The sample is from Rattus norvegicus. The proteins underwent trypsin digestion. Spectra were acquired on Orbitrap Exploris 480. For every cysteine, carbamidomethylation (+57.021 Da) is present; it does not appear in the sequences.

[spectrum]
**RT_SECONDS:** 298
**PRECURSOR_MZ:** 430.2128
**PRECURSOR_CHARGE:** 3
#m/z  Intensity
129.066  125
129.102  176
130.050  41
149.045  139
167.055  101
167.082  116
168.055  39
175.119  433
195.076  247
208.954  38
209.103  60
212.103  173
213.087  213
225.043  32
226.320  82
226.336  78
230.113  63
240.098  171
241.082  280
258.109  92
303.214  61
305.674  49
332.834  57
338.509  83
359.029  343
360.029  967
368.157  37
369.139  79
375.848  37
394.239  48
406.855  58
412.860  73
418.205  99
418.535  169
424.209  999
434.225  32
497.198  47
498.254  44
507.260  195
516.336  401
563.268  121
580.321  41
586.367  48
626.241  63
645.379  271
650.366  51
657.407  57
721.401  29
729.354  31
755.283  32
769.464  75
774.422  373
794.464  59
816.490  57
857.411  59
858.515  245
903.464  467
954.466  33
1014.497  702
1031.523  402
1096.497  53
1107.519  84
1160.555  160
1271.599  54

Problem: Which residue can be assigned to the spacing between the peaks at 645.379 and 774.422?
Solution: The spacing comes out at 129.043. That corresponds to glutamate (E), residue mass 129.043.

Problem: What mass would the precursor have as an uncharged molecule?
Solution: 1287.617 Da = 3 × (m/z − 1.00728).

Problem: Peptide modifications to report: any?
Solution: None to report.

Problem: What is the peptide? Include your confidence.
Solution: QEQEEEGRKR (0.99)

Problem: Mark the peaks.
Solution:
m/z 424.209: p-H2O+++
m/z 1014.497: y8-NH3+
m/z 903.464: y7+
m/z 175.119: y1+
m/z 1031.523: y8+
m/z 516.336: y4+
m/z 774.422: y6+
m/z 241.082: b2-NH3+
m/z 645.379: y5+
m/z 507.260: y8-H2O++
m/z 240.098: b2-H2O+
m/z 1160.555: y9+
m/z 258.109: b2+
m/z 369.139: b3-NH3+
m/z 230.113: a2+
m/z 626.241: b5-H2O+
m/z 303.214: y2+
m/z 1096.497: b9-H2O+
m/z 497.198: b4-H2O+
m/z 368.157: b3-H2O+
m/z 755.283: b6-H2O+